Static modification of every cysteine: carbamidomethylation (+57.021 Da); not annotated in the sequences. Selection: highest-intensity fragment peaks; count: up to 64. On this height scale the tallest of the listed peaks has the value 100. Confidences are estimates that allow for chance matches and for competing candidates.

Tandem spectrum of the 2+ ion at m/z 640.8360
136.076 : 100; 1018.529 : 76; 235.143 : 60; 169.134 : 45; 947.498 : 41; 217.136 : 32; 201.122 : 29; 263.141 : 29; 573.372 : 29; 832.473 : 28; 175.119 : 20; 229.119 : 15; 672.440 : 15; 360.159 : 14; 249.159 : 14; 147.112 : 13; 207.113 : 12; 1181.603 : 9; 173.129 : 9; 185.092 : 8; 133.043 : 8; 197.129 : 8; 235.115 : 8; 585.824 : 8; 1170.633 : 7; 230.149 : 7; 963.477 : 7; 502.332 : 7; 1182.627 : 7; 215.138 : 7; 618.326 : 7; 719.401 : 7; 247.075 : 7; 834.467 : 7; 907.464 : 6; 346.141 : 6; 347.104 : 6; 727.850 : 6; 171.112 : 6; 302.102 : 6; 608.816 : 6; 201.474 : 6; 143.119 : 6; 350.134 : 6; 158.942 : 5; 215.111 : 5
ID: VYADCVATLLR
Confidence in the match: almost certain
Modified residues: only the fixed ones; Precursor mass error: -1.6 ppm; Matched intensity: 60%; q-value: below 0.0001; Source protein: Anhydro-N-acetylmuramic acid kinase (anmK, Q1LRC5); Location: 77-87; Species: Cupriavidus metallidurans; Precursor neutral mass: 1279.657 Da
Fragment matches:
133.043  immonium C(cam)
136.076  immonium Y
143.119  VA-CO internal
171.112  VA internal
175.119  y1
197.129  TL-H2O internal
215.138  TL internal
235.143  a2
263.141  b2
347.104  ADC internal
350.134  YAD internal
502.332  y4
573.372  y5
672.440  y6
832.473  y7
947.498  y8
1018.529  y9
1181.603  y10

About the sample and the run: The biological source of the sample is Cupriavidus metallidurans CH34. Experimental condition: medium: Tris-buffered mineral salt medium with sodium gluconate. Cleaved with trypsin. Setup: Orbitrap Exploris 480, HCD.